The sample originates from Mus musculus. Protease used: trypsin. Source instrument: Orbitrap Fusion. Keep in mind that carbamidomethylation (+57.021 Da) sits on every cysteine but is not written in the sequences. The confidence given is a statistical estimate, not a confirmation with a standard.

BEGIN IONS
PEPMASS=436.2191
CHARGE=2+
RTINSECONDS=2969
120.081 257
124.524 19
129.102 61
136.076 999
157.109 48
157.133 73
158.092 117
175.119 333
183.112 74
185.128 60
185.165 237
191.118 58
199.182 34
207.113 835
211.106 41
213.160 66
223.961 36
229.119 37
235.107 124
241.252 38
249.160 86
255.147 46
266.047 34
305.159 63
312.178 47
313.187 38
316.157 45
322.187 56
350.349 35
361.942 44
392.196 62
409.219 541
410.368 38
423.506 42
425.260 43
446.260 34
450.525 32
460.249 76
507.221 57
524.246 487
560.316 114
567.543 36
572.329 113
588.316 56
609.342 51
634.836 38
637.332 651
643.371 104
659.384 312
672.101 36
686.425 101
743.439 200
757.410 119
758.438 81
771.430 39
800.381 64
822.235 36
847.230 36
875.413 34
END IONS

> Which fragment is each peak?
120.081 = imm. F; 136.076 = imm. Y; 157.109 = y1-18; 158.092 = y1-17; 175.119 = y1; 207.113 = a2; 229.119 = int ID; 235.107 = b2; 305.159 = y2-17; 322.187 = y2; 392.196 = y3-17; 409.219 = y3; 507.221 = y4-17; 524.246 = y4; 637.332 = y5

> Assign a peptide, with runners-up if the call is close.
AYIDSFR
Confidence in the match: 0.95

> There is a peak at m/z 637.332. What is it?
Identity of m/z 637.332: y5 - the last 5 residues (IDSFR), charge 1+.